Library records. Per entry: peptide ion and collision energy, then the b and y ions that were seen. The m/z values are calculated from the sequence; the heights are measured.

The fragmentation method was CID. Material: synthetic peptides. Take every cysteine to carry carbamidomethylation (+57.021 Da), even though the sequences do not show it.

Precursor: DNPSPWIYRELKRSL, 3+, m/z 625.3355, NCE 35
188.12 ... 1 <y3^2>
219.13 ... 1 <y2>
230.08 ... 3 <b2>
252.17 ... 1 <y4^2>
308.71 ... 1 <y5^2>
327.13 ... 1 <b3>
373.23 ... 1 <y6^2>
375.24 ... 1 <y3>
414.16 ... 1 <b4>
451.28 ... 1 <y7^2>
503.33 ... 2 <y4>
511.21 ... 1 <b5>
532.81 ... 4 <y8^2>
565.27 ... 1 <b9^2>
589.36 ... 4 <y9^2>
616.41 ... 9 <y5>
682.40 ... 2 <y10^2>
686.34 ... 1 <b11^2>
697.29 ... 1 <b6>
730.92 ... 34 <y11^2>
745.46 ... 1 <y6>
750.39 ... 1 <b12^2>
774.44 ... 12 <y12^2>
810.38 ... 1 <b7>
822.96 ... 100 <y13^2>
828.44 ... 1 <b13^2>
871.95 ... 3 <b14^2>
901.56 ... 1 <y7>
973.44 ... 1 <b8>
1064.62 ... 1 <y8>
1177.71 ... 1 <y9>
1258.59 ... 1 <b10>

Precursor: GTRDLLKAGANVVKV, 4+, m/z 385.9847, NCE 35
118.09 ... 1 <y1>
158.09 ... 1 <b3^2>
159.08 ... 1 <b2>
173.13 ... 2 <y3^2>
215.61 ... 1 <b4^2>
222.66 ... 6 <y4^2>
246.18 ... 32 <y2>
262.16 ... 1 <b7^3>
272.15 ... 8 <b5^2>
279.68 ... 5 <y5^2>
285.84 ... 1 <b8^3>
295.86 ... 1 <y9^3>
304.85 ... 1 <b9^3>
315.18 ... 10 <b3>
315.20 ... 10 <y6^2>
328.53 ... 8 <b10^3>
328.69 ... 8 <b6^2>
333.55 ... 1 <y10^3>
345.25 ... 63 <y3>
366.54 ... 22 <b11^3>
371.24 ... 7 <y11^3>
392.74 ... 1 <b7^2>
399.56 ... 11 <b12^3>
428.26 ... 1 <b8^2>
430.20 ... 2 <b4>
432.59 ... 2 <b13^3>
443.28 ... 6 <y9^2>
444.32 ... 13 <y4>
456.77 ... 2 <b9^2>
461.62 ... 2 <y13^3>
475.28 ... 2 <b14^3>
492.29 ... 25 <b10^2>
495.30 ... 1 <y14^3>
499.82 ... 5 <y10^2>
543.29 ... 2 <b5>
549.31 ... 100 <b11^2>
556.36 ... 1 <y11^2>
558.36 ... 1 <y5>
598.84 ... 8 <b12^2>
629.40 ... 1 <y6>
648.38 ... 1 <b13^2>
656.37 ... 3 <b6>
686.42 ... 1 <y7>
691.93 ... 1 <y13^2>
757.46 ... 1 <y8>
784.47 ... 1 <b7>
855.50 ... 1 <b8>
912.53 ... 1 <b9>

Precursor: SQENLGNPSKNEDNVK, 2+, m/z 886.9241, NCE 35
345.14 ... 3 <b3>
360.22 ... 16 <y3>
459.18 ... 5 <b4>
467.24 ... 1 <y8^2>
475.25 ... 10 <y4>
515.76 ... 2 <y9^2>
528.26 ... 2 <b10^2>
572.27 ... 19 <b5>
585.28 ... 1 <b11^2>
601.29 ... 3 <y11^2>
604.29 ... 6 <y5>
629.29 ... 3 <b6>
649.80 ... 1 <b12^2>
657.84 ... 5 <y12^2>
707.32 ... 5 <b13^2>
714.86 ... 21 <y13^2>
718.34 ... 21 <y6>
743.33 ... 11 <b7>
764.34 ... 8 <b14^2>
779.38 ... 22 <y14^2>
813.87 ... 16 <b15^2>
840.38 ... 3 <b8>
843.41 ... 4 <y15^2>
846.43 ... 11 <y7>
927.42 ... 2 <b9>
933.46 ... 6 <y8>
1030.52 ... 100 <y9>
1055.51 ... 8 <b10>
1144.56 ... 17 <y10>
1169.55 ... 4 <b11>
1201.58 ... 55 <y11>
1298.60 ... 12 <b12>
1314.66 ... 9 <y12>
1413.62 ... 29 <b13>
1428.71 ... 4 <y13>
1527.67 ... 6 <b14>
1557.75 ... 4 <y14>
1626.74 ... 6 <b15>

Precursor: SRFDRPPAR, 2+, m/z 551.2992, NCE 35
175.12 ... 5 <y1>
244.14 ... 3 <b2>
246.16 ... 1 <y2>
298.68 ... 2 <y5^2>
343.21 ... 1 <y3>
380.20 ... 2 <b6^2>
391.21 ... 2 <b3>
429.73 ... 1 <y7^2>
440.26 ... 40 <y4>
464.24 ... 12 <b8^2>
506.24 ... 100 <b4>
596.36 ... 56 <y5>
662.34 ... 18 <b5>
711.39 ... 3 <y6>
858.46 ... 6 <y7>
927.48 ... 7 <b8>

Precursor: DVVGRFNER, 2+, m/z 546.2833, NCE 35
175.12 ... 12 <y1>
215.10 ... 5 <b2>
264.15 ... 1 <b5^2>
283.14 ... 1 <y4^2>
304.16 ... 5 <y2>
314.17 ... 1 <b3>
361.19 ... 1 <y5^2>
371.19 ... 1 <b4>
389.70 ... 2 <y6^2>
394.71 ... 1 <b7^2>
418.20 ... 2 <y3>
439.24 ... 6 <y7^2>
459.23 ... 1 <b8^2>
488.77 ... 100 <y8^2>
527.29 ... 4 <b5>
565.27 ... 7 <y4>
674.36 ... 2 <b6>
721.37 ... 1 <y5>
778.40 ... 1 <y6>
788.40 ... 3 <b7>
877.46 ... 1 <y7>
917.45 ... 25 <b8>

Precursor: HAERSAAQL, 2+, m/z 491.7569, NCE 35
209.10 ... 9 <b2>
260.16 ... 2 <y2>
291.14 ... 1 <b5^2>
323.19 ... 1 <y6^2>
326.66 ... 1 <b6^2>
331.20 ... 1 <y3>
338.15 ... 1 <b3>
362.18 ... 9 <b7^2>
402.23 ... 2 <y4>
426.21 ... 100 <b8^2>
581.28 ... 1 <b5>
645.37 ... 4 <y6>
652.32 ... 5 <b6>
723.35 ... 14 <b7>
774.41 ... 14 <y7>
845.45 ... 18 <y8>
851.41 ... 2 <b8>

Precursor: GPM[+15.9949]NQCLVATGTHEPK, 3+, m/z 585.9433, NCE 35
187.11 ... 1 <y3^2>
244.17 ... 26 <y2>
255.64 ... 1 <y4^2>
302.12 ... 6 <b3>
306.16 ... 2 <y5^2>
334.67 ... 8 <y6^2>
373.21 ... 7 <y3>
385.20 ... 18 <y7^2>
416.16 ... 8 <b4>
420.71 ... 23 <y8^2>
470.25 ... 13 <y9^2>
510.27 ... 9 <y4>
544.22 ... 12 <b5>
606.81 ... 24 <y11^2>
611.31 ... 10 <y5>
668.34 ... 41 <y6>
670.84 ... 15 <y12^2>
692.31 ... 8 <b13^2>
704.25 ... 22 <b6>
727.86 ... 100 <y13^2>
756.83 ... 62 <b14^2>
769.38 ... 65 <y7>
801.37 ... 68 <y14^2>
805.36 ... 5 <b15^2>
817.33 ... 35 <b7>
840.42 ... 73 <y8>
916.40 ... 12 <b8>
939.49 ... 19 <y9>
987.44 ... 6 <b9>
1052.57 ... 2 <y10>
1088.49 ... 1 <b10>
1145.51 ... 1 <b11>
1212.60 ... 2 <y11>
1246.56 ... 1 <b12>
1340.66 ... 1 <y12>

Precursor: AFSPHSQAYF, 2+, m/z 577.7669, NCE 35
166.09 ... 11 <y1>
219.11 ... 11 <b2>
306.14 ... 8 <b3>
314.15 ... 2 <b6^2>
329.15 ... 25 <y2>
400.19 ... 3 <y3>
403.20 ... 2 <b4>
413.70 ... 1 <b8^2>
468.71 ... 13 <y8^2>
495.23 ... 100 <b9^2>
528.25 ... 2 <y4>
540.26 ... 6 <b5>
542.25 ... 4 <y9^2>
615.28 ... 3 <y5>
627.29 ... 1 <b6>
752.34 ... 3 <y6>
755.35 ... 9 <b7>
826.38 ... 30 <b8>
849.39 ... 17 <y7>
936.42 ... 36 <y8>
989.45 ... 56 <b9>
1083.49 ... 1 <y9>